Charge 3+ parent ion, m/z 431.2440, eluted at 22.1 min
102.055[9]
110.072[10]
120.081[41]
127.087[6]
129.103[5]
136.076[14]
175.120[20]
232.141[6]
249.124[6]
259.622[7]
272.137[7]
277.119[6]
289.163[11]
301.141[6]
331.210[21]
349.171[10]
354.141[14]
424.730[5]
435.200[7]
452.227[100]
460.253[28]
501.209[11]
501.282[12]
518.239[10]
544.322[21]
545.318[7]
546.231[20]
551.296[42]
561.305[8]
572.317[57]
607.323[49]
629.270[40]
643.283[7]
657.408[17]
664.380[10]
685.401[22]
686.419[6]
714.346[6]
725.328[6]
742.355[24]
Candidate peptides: {"RVTSGAIFEVGR": "99%"}
Elemental formula: C56H94N18O17
Monoisotopic mass: 1290.7044 Da
Mass error: +4.4 ppm
Explained intensity: 42%
Cleavages seen: 7 of 11
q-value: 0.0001
Protein match: Phenylalanine--tRNA ligase beta subunit (pheT, A0A1M6F6K9)
Residues: 576-587
Precursor neutral mass: 1290.710 Da
Residues the ladder does not order: R1-G5
Peak assignments:
mz,ion
102.06,E immonium
120.08,F immonium
175.12,y(1)
232.14,y(2)
331.21,y(3)
460.25,y(4)
501.28,b(5)
544.32,a(6)
572.32,b(6)
607.32,y(5)
657.41,a(7)
685.40,b(7)
Further peaks fit a co-eluting peptide: TDHFQLVYNR [z=3] - y(2) 289.16, b(3) 354.14, y(3) 452.23, b(4) 501.21, y(4) 551.30, b(5) 629.27, y(5) 664.38, b(6) 742.36

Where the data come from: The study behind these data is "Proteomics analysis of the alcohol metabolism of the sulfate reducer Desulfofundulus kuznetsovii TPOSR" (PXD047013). The sample originates from Desulfofundulus sp. TPOSR. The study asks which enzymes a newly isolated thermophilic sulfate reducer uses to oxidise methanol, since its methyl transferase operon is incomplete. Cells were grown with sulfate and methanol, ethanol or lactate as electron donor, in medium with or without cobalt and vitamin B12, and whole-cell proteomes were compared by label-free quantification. Sample details: strain: TPOSR (DSM 110707); genome: GCF_011393055.1; material: cells; treatment: lactate (20 mM) as electron donor; time: mid-exponential phase. Enzymatic digestion was performed using trypsin. The instrument in this experiment was Orbitrap Exploris 480; ions were fragmented by HCD.